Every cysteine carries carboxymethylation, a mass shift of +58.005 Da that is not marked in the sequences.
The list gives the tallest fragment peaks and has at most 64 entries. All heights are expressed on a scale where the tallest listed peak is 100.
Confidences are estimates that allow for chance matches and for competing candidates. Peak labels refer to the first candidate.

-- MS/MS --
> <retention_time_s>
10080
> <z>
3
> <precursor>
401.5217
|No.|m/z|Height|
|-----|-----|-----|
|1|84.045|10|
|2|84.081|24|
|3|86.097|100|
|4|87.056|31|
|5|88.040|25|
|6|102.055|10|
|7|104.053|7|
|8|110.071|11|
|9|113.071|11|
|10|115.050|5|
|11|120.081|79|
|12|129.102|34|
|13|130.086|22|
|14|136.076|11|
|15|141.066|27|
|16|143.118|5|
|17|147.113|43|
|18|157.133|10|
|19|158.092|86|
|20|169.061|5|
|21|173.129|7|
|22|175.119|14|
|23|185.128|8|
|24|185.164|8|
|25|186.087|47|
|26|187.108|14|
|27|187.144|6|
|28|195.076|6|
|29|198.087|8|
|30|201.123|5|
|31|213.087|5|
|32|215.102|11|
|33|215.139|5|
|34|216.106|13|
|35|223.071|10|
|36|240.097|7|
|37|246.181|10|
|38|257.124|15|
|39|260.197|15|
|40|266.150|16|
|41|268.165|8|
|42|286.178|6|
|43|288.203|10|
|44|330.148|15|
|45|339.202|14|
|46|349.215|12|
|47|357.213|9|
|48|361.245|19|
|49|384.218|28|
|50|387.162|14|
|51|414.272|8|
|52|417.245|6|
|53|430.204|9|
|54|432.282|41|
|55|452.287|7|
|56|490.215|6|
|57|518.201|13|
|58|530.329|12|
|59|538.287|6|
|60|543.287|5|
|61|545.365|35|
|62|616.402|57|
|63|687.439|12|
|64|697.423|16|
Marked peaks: imm F (120.081), y1 (147.113), y1-H2O (129.102), a1 (88.040), imm K-NH3 (84.081), y1-NH3 (130.086), b3 (387.162), b4 (518.201), imm Y (136.076), imm E (102.055), y2 (246.181), imm E-H2O (84.045), imm M (104.053), y4 (538.287)
Peptide: DRDMFEYVK (99%)
Molecular formula: C53H79N13O17S
Theoretical neutral mass: 1201.5438 Da
Matched intensity: 27%
Bonds covered: 5 of 8
Measured neutral mass: 1201.543 Da
Residues whose order the peaks leave open: D1-D3, E6-Y7

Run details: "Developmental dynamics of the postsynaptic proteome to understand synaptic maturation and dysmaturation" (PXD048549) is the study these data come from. Organisms in this study: Callithrix jacchus and Mus musculus. Recorded for this sample: health: normal; time: adult; extract: postsynaptic density fraction. The digesting enzyme was trypsin. Fragmentation was carried out by HCD, with Q Exactive HF-X as the instrument.